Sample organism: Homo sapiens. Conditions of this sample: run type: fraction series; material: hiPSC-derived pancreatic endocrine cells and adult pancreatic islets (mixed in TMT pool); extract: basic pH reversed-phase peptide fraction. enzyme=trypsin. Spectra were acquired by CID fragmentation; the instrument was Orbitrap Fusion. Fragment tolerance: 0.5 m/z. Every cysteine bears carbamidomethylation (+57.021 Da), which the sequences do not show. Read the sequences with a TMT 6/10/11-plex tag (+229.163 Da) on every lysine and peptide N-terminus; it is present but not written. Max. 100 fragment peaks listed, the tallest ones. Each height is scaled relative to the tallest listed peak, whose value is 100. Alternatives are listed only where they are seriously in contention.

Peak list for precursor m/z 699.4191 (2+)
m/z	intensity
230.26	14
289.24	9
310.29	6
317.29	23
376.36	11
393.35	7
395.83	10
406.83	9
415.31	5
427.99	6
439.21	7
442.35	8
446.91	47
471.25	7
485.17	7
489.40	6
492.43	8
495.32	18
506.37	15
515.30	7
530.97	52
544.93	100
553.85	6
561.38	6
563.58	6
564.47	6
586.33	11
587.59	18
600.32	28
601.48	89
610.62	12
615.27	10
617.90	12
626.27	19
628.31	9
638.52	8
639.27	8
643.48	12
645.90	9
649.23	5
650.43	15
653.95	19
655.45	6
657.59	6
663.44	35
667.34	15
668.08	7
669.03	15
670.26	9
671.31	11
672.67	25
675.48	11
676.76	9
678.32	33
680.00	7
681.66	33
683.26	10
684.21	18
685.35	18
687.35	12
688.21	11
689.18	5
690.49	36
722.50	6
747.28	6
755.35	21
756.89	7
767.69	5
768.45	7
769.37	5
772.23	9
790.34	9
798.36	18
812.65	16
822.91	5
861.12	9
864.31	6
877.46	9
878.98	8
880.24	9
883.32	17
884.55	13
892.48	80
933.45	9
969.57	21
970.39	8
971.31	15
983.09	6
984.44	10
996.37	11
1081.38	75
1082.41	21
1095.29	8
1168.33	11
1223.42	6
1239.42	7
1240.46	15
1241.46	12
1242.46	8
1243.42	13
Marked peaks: y4+ 515.30, y5+ 586.33, y7+ 798.36, y9+ 984.44, y10+ 1081.38, b1+ 317.29, b3+ 471.25, b4+ 600.32, b7+ 883.32, b8+ 996.37, a1+ 289.24, prec-H2O++ 690.49, y10+ M+1 1082.41
Best match: SPGEVLALVQR (confidence 99%)
Modified residues: only the fixed ones
Molecular formula: C59[13C]4H109N16[15N]O18
Monoisotopic mass: 1396.8241 Da
Error: -0.3 ppm
Source protein: HAUS augmin-like complex subunit 5 (HAUS5, O94927)
Residues: 417-427
Protein's organism: Homo sapiens
Neutral mass: 1396.824 Da